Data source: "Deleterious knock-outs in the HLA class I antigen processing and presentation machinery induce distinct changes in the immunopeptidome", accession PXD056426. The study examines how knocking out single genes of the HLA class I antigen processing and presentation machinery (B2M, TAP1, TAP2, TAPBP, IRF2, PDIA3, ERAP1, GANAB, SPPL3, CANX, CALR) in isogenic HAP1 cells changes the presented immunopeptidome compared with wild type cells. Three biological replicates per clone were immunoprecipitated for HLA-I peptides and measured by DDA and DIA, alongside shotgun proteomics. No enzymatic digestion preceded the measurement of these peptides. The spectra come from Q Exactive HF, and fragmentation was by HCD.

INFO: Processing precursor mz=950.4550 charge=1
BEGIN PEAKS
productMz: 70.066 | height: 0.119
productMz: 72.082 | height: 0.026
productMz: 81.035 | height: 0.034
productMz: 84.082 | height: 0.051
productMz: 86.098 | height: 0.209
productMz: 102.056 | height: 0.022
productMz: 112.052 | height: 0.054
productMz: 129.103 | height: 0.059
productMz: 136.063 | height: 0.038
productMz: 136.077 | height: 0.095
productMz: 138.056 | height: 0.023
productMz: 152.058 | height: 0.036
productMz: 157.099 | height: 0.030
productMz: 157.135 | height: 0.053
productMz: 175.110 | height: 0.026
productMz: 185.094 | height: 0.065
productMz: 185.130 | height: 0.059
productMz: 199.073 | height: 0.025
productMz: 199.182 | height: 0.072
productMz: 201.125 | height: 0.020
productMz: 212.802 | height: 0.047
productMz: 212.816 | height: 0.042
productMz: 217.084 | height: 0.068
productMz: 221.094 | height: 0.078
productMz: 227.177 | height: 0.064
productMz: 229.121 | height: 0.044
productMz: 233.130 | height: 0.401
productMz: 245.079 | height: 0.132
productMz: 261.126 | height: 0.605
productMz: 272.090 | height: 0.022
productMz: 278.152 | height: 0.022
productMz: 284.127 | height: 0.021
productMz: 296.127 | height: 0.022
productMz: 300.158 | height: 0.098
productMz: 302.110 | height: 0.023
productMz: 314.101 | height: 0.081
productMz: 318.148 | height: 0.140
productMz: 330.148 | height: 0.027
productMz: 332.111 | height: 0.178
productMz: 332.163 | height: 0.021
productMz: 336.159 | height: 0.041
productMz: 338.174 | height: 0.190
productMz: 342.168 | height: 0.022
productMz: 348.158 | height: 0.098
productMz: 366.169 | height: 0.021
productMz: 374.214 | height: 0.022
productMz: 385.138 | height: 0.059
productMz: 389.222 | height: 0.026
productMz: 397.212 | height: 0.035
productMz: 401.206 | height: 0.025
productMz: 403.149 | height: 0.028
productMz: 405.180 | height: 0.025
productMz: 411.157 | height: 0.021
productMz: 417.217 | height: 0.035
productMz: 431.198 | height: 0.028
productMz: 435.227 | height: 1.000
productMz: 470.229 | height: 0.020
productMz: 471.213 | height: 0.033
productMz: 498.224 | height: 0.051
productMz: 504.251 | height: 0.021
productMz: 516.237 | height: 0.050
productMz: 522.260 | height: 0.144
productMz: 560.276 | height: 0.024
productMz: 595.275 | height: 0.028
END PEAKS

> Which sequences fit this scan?
ALDESPYGV (0.99)

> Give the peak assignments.
70.066 [immonium P] | 72.082 [immonium V] | 86.098 [immonium L/I] | 102.056 [immonium E] | 136.077 [immonium Y] | 157.099 [y2-H2O] | 157.135 [a2] | 175.110 [y2] | 185.094 [internal SP] | 185.130 [b2] | 199.073 [internal ES-H2O] | 201.125 [internal LD-CO] | 217.084 [internal ES] | 221.094 [internal YG] | 229.121 [internal LD] | 233.130 [internal PY-CO] | 245.079 [internal DE] | 261.126 [internal PY] | 300.158 [b3] | 314.101 [internal DES-H2O] | 318.148 [internal PYG] | 330.148 [internal SPY-H2O] | 332.111 [internal DES] | 338.174 [y3] | 348.158 [internal SPY] | 405.180 [internal SPYG] | 417.217 [y4-H2O] | 435.227 [y4] | 498.224 [b5-H2O] | 504.251 [y5-H2O] | 516.237 [b5] | 522.260 [y5] | 595.275 [b6-H2O]

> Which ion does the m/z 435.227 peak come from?
Ion: y4. m/z: 435.227. Corresponds to the last 4 residues (PYGV), charge 1+.

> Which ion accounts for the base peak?
The peak at m/z 435.227 belongs to y4, i.e. the last 4 residues (PYGV), charge 1+.